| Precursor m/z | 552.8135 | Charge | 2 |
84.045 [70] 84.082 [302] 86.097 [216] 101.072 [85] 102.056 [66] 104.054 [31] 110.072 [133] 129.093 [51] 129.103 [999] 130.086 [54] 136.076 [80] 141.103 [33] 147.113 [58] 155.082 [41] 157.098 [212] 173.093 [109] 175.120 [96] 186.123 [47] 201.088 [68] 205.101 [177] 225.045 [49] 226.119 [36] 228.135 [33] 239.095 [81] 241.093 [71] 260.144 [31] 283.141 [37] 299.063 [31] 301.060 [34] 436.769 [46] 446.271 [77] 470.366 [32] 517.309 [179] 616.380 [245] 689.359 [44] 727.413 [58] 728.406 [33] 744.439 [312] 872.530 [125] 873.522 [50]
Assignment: TMKQVAGTLR [99%]
Modifications: none | Molecular formula: C46H85N15O14S | Calculated mass: 1103.6121 Da | Precursor error: +0.3 ppm | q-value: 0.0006 | From protein: ATP synthase subunit alpha (atpA, A0A0K2G725) | Observed mass: 1103.612 Da | Residues whose order the peaks leave open: T1-M2, G7-L9
Peak identities: 744.439 is y_7; 84.082 is imm(K-NH3); 616.380 is y_6; 86.097 is imm(L/I); 517.309 is y_5; 205.101 is a_2; 872.530 is y_8; 175.120 is y_1; 101.072 is imm(Q); 446.271 is y_4; 84.045 is imm(Q-NH3); 727.413 is y_7-NH3; 436.769 is y_8(2+); 228.135 is int. VAG; 104.054 is imm(M)

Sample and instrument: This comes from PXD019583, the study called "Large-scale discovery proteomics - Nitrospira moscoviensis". The sample was sourced from Nitrospira moscoviensis. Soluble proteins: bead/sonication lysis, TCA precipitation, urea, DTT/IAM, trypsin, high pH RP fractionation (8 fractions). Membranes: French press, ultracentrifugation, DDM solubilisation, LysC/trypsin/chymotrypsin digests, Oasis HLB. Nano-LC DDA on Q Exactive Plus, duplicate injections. Sample details: strain: M-1; genome: NZ_CP011801.1; material: cells; medium: NOB mineral salts medium with nitrite; setting: membrane bioreactor, steady state; extract: membrane protein fraction (DDM solubilised). The protease here was trypsin.